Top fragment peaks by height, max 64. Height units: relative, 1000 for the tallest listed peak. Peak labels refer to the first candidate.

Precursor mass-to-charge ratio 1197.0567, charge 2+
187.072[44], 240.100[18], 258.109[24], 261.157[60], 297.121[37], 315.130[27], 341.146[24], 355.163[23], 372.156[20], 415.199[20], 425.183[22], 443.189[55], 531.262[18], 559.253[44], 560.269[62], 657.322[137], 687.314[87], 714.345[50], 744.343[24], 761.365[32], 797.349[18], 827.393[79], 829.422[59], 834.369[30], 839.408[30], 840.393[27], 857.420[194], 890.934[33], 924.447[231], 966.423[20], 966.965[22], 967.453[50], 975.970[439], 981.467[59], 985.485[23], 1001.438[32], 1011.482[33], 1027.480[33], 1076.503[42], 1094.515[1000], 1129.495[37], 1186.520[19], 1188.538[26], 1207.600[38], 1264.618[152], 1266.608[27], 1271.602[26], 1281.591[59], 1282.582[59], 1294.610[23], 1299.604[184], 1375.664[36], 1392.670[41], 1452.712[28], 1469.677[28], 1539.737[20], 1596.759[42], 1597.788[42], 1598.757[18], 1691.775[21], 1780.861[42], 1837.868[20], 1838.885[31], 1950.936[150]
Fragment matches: 261.157 [y3 +GGK], 560.269 [y6 +P[Oxidation]GE], 657.322 [y7 +P], 714.345 [y8 +G], 827.393 [y9 +P[Oxidation]], 924.447 [y10 +P], 981.467 [y11 +G], 1094.515 [y12 +P[Oxidation]], 1207.600 [y13 +L], 1264.618 [y14 +G], 1392.670 [y15 +Q], 1539.737 [y16 +F], 1596.759 [y17 +G], 1780.861 [y19 +PS], 890.934 [y19++], 1837.868 [y20 +G], 1950.936 [y21 +P[Oxidation]], 975.970 [y21++], 1011.482 [y22++ +A], 187.072 [b2 +GE], 315.130 [b3 +Q], 372.156 [b4 +G], 443.189 [b5 +A], 797.349 [b9], 1001.438 [b11 +GF], 1129.495 [b12 +Q], 1186.520 [b13 +G], 1299.604 [b14 +L], 1469.677 [b16 +P[Oxidation]G], 1076.503 [y12-H2O], 1375.664 [y15-NH3], 761.365 [y16-H2O++], 966.965 [y21-H2O++], 967.453 [y21-NH3++], 297.121 [b3-H2O], 425.183 [b5-H2O], 1281.591 [b14-H2O], 1282.582 [b14-NH3], 1271.602 [a14], 1188.538 [parent-NH3++], 240.100 [internal EQ-H2O], 258.109 [internal EQ], 355.163 [internal P[Oxidation]GPS], 559.253 [internal P[Oxidation]GPSGF], 1838.885 [y20 isotope]
Peptide call: GEQGAP[Oxidation]GPSGFQGLP[Oxidation]GPP[Oxidation]GPP[Oxidation]GEGGK (prob. 75%)
Neutral mass: 2392.099 Da

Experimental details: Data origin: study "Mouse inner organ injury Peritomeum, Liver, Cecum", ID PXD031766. Source organism: Mus musculus. Experimental condition: strain: C57BL/6J; genotype: wild type; material: peritoneum; site: original labeled patch; treatment: surface matrix labeling with NHS-biotin and distant injury; time: 24 hours post injury; extract: streptavidin pulldown of biotin-labeled matrix. enzyme=trypsin. MS/MS on Q Exactive HF, fragmentation by HCD.